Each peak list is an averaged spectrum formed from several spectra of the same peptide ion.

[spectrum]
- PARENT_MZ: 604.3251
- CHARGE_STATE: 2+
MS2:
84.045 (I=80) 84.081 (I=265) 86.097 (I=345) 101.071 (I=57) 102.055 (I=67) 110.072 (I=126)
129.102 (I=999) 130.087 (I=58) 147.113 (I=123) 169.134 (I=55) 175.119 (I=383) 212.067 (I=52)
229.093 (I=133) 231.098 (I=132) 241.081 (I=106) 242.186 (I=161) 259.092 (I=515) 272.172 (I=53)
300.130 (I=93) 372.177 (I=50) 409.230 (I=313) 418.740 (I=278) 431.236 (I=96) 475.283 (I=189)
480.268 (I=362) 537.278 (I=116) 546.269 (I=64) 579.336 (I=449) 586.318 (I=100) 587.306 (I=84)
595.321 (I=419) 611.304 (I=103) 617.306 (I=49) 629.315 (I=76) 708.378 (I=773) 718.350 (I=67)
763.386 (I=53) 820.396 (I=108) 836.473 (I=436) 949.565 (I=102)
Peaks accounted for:
- immonium E-H2O, 84.045
- immonium K-NH3, 84.081
- immonium L/I, 86.097
- a1, 102.055
- immonium H, 110.072
- y1, 175.119
- a2, 231.098
- b2-H2O, 241.081
- int IK, 242.186
- b2, 259.092
- b3, 372.177
- y3, 409.230
- y7²⁺, 418.740
- y8²⁺, 475.283
- y4, 480.268
- y5, 579.336
- precursor-H2O²⁺, 595.321
- b5-H2O, 611.304
- b5, 629.315
- y6, 708.378
- y7, 836.473
- y8, 949.565
Best match: EEIKEVAPHR
Assignment confidence: 99%
Runners-up: none
Modified residues: none; Matched intensity: 71%; From protein: ATP-dependent Clp protease ATP-binding subunit ClpX (clpX, P0A6H1); Position in protein: 50-59; Stretches of unproven order: P8-H9

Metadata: Origin (species): Escherichia coli. Fragmentation method: HCD.